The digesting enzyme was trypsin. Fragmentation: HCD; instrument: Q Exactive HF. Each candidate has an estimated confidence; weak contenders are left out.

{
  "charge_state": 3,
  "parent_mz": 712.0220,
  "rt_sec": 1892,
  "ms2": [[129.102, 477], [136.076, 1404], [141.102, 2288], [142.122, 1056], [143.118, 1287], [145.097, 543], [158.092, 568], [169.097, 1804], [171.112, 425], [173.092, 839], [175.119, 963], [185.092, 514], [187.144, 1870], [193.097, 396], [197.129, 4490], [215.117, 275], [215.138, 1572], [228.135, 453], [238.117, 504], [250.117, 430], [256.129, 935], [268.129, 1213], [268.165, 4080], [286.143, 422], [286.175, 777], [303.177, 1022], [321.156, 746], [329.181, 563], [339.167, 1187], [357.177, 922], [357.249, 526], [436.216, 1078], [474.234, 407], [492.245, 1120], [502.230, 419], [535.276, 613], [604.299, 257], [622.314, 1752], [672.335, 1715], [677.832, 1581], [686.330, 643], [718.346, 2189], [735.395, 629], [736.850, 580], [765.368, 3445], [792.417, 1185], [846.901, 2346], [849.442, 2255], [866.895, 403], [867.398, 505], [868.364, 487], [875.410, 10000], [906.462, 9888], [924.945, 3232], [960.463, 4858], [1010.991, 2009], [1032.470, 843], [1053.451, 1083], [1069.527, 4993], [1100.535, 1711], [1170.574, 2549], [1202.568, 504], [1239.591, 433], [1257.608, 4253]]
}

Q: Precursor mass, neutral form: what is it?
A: Neutral mass = 3 × (m/z − 1.00728) = 2133.044 Da.

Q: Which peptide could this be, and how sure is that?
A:
1. ITAVGYGESRPVADNATEAGR, probability 99%

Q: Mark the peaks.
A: 136.076 imm. Y, 143.118 internal AV-CO, 145.097 internal TA-CO, 158.092 y1-NH3, 171.112 internal AV, 173.092 internal TA, 175.119 y1, 187.144 a2, 197.129 b2-H2O, 215.117 y2-NH3, 215.138 b2, 228.135 internal AVG, 268.165 b3-H2O, 286.175 b3, 303.177 y3, 329.181 internal TAVG, 604.299 y6, 672.335 y13++, 718.346 y7, 736.850 y14++, 765.368 y15++, 846.901 y16++, 866.895 y17-NH3++, 867.398 y17-NH3++ M+1, 875.410 y17++, 924.945 y18++, 960.463 y19++, 1010.991 y20++, 1100.535 y11